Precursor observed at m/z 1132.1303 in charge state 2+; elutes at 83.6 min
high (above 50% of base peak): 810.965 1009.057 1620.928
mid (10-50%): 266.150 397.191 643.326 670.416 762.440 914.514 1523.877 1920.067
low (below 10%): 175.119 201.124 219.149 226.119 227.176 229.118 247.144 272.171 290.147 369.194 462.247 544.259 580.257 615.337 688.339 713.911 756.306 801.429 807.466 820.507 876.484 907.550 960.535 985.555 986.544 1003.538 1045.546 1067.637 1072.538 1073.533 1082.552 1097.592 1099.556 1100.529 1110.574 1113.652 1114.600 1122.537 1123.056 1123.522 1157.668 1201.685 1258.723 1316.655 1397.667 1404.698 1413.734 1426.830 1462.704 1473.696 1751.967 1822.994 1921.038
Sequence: VFPPAMPPPATHLSPALAPVPR (99%)
Modifications: none | Calculated monoisotopic mass: 2262.2347 Da | Explained intensity: 69% | Backbone bonds with an ion: 13 of 21 | Source protein: E3 ubiquitin-protein ligase TRIM9 (TRIM9, Q9C026) | Protein's organism: Homo sapiens | Stretches of unproven order: V1-F2, P9-A10, H12-L13, P15-V20
Ion assignments: 175.12 is y1; 201.12 is internal LS; 219.15 is a2; 247.14 is b2; 266.15 is internal PPA; 272.17 is y2; 397.19 is internal PPAM; 615.34 is a6; 643.33 is b6; 713.91 is y14^2; 762.44 is y15^2; 810.97 is y16^2; 820.51 is y8; 876.48 is y17^2; 907.55 is y9; 960.54 is y19^2; 1009.06 is y20^2; 1157.67 is y11; 1258.72 is y12; 1426.83 is y14; 1523.88 is y15; 1620.93 is y16; 1751.97 is y17; 1822.99 is y18; 1920.07 is y19

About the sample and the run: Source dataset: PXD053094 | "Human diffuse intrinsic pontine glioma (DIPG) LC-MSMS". The sample under study is from Homo sapiens. Sample details: material: anti-Flag immunoprecipitate from whole-cell lysate; extract: Flag affinity pull-down, SDS-PAGE gel bands. For digestion, trypsin was used. Tandem mass spectra were obtained on Q Exactive HF by means of HCD fragmentation.